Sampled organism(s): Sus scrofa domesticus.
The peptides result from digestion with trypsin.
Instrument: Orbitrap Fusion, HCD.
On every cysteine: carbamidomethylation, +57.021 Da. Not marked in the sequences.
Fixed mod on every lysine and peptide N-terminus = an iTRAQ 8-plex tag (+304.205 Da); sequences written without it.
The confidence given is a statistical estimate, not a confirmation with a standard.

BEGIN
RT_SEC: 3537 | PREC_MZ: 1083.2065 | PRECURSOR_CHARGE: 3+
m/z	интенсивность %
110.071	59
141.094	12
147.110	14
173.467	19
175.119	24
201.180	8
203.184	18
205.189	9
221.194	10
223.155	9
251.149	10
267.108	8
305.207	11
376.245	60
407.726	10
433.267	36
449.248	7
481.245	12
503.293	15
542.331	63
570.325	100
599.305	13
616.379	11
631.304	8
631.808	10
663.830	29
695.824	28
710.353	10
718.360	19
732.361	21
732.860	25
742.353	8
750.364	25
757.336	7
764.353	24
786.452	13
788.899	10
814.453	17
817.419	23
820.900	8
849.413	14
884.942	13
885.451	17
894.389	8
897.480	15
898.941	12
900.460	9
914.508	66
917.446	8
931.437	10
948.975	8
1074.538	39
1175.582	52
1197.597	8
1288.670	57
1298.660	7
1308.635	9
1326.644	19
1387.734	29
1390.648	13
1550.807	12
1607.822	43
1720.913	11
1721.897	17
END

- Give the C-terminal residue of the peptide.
  Arginine, i.e. R.

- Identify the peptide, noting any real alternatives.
  - AGHPFM[Oxidation]WNEHLGYVLTCPSNLGTGLR (prob. 99%)

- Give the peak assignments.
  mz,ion
175.12,y1
503.29,y5
616.38,y6
914.51,y9
1074.54,y10
1175.58,y11
1288.67,y12
1387.73,y13
1550.81,y14
1607.82,y15
1720.91,y16
376.25,b1
433.27,b2
570.33,b3
814.45,b5
407.73,b5^2
481.25,b6^2
631.30,b8^2
1390.65,b9
695.82,b9^2
764.35,b10^2
820.90,b11^2
849.41,b12^2
897.48,y9-NH3
449.25,y9-NH3^2
1326.64,b9-CH4SO
542.33,a3
786.45,a5
223.16,internal HL-CO
251.15,internal HL
267.11,internal EH
110.07,H immonium
631.81,b8^2 isotope

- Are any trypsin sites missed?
  None were missed.

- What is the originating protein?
  Creatine kinase M-type (CKM, Q5XLD3), residues 267 to 292 (shared; other genes: 1).

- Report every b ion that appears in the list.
  b1, b2, b3, b5, b6, b8, b9, b10, b11 and b12.

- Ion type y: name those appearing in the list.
  y1, y5, y6, y9, y10, y11, y12, y13, y14, y15 and y16.